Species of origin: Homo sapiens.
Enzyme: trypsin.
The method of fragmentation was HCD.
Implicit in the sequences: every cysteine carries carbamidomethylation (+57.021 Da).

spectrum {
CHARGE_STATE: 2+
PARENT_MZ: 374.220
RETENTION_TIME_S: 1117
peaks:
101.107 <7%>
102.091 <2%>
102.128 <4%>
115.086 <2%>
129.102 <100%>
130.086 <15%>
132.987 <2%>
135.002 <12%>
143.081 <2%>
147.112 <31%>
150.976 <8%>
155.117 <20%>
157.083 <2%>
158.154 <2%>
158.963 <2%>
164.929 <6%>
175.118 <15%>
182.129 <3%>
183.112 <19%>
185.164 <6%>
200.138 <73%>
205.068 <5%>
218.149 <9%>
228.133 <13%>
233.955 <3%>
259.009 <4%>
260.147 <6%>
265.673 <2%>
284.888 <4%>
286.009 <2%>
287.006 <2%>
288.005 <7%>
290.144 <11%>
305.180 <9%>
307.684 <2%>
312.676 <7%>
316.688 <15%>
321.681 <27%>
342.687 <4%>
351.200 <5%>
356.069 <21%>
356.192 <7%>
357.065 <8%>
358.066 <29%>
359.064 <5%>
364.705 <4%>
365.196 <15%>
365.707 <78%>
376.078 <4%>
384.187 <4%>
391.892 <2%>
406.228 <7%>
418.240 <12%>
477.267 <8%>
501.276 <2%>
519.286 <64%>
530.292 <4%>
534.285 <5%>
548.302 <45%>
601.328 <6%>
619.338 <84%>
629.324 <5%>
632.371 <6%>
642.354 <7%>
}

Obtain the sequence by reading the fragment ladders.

Precursor neutral mass is 746.425 Da (m/z 374.220, charge state 2+).

y series read C-terminus first; origin at water plus a proton (19.018):
y1 147.112: +128.094 = K
y2 218.149: +71.037 = A
y3 305.180: +87.031 = S
y4 406.228: +101.048 = T
y5 477.267: +71.039 = A
y6 548.302: +71.035 = A
y7 619.338: +71.036 = A
End of the y ladder to MH+: 128.09 = K

The b-ion series, read from the N-terminus, with a start of 1.007 (one proton):
b2 200.138: +199.131 = possibly A + K (order not shown)
b 530.292: +330.154 = a stretch that the mass alone does not identify
b 601.328: +71.036 = A
What remains between the final b ion and the whole peptide (MH+, less water)? 128.09 = K

The peptide assignment is KAAATSAK, for which the calculated mass is 746.429 Da.

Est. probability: 0.99
Marked peaks: 101.107 -> a1, 115.086 -> int AA-CO, 129.102 -> y1-H2O, 130.086 -> y1-NH3, 143.081 -> int AA, 147.112 -> y1, 182.129 -> b2-H2O, 183.112 -> b2-NH3, 200.138 -> b2, 218.149 -> y2, 305.180 -> y3, 365.707 -> p-NH3++, 406.228 -> y4, 477.267 -> y5, 530.292 -> b6, 548.302 -> y6, 601.328 -> b7, 619.338 -> y7